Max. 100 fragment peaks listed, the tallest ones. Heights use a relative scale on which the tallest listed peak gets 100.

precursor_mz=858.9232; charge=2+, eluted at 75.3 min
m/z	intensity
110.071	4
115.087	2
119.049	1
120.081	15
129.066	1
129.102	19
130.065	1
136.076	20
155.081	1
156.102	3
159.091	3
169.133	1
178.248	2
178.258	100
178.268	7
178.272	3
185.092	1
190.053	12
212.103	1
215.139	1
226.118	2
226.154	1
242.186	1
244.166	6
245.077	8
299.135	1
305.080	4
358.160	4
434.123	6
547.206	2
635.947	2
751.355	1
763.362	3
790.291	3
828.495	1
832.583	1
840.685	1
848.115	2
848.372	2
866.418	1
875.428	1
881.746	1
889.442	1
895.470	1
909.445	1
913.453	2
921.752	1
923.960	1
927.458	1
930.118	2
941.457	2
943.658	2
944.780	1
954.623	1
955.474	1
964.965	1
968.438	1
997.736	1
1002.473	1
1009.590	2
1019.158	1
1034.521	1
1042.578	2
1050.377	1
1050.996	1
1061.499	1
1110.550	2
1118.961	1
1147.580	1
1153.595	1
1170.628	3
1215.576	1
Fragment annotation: b1 at 190.053; y2-18 at 226.154; y2 at 244.166; b2 at 305.080; b3 at 434.123; b4 at 547.206; b6 at 790.291; y9 at 1042.578; y10 at 1170.628
Hits: {"(+42.01)-M(+15.99)DELQDVQLTEIKP": "strong, 90%"}
PTMs: acetylation on the N-terminus and oxidation on M1
Chemical formula: C73H121N17O28S
Intensity explained: 13%
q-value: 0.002
Source protein: Protein NDRG3 (NDRG3, Q9UGV2)
Protein positions: 1-14
Protein's organism: Homo sapiens
Neutral mass: 1715.832 Da

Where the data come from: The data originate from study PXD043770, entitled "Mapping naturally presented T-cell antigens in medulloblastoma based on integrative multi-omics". The sample originates from Homo sapiens. Recorded for this sample: material: brain tumor tissue; clinical group: medulloblastoma; extract: HLA class II immunoprecipitation (Tü39 and L243). Prep note: protease digestion skipped. The mass spectrometer used was Orbitrap Fusion Lumos, with HCD as the fragmentation method.